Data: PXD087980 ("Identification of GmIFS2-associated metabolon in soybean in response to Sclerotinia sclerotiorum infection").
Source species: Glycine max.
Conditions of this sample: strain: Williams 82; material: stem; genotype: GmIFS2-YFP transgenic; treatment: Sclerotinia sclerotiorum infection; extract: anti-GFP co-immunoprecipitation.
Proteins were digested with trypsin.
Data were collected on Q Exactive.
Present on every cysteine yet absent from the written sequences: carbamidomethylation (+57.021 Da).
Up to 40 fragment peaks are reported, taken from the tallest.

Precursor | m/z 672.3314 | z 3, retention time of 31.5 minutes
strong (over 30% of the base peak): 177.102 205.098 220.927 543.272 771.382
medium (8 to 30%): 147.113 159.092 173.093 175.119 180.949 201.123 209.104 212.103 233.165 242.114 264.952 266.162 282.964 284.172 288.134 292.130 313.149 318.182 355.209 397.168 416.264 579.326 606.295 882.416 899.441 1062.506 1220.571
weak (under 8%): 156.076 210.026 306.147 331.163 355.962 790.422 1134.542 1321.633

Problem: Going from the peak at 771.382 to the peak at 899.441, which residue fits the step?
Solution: Taking the difference yields 128.059, in agreement with glutamine (Q), residue mass 128.059.

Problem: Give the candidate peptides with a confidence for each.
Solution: GFLFGTATSAYQVEGMAHK
Chance of being right: 0.99
Other candidates: n/a

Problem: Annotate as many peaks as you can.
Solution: 177.102 is a2 | 205.098 is b2 | 771.382 is y7 | 543.272 is y5 | 284.172 is y2 | 318.182 is b3 | 1062.506 is y9 | 355.209 is y3 | 1220.571 is y11 | 882.416 is y8-NH3 | 266.162 is y2-H2O | 292.130 is internal YQ | 397.168 is internal GMAH | 173.093 is internal TA | 147.113 is y1 | 288.134 is internal FGT-H2O | 209.104 is internal AH | 899.441 is y8 | 1321.633 is y12 | 331.163 is internal GTAT | 306.147 is internal FGT

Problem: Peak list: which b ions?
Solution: b2 and b3.

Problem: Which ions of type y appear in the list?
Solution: y1, y2, y3, y5, y7, y8, y9, y11 and y12.

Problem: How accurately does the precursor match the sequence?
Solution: We calculate m/z 672.3279, so the error is +5.2 ppm.

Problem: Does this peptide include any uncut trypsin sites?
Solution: No.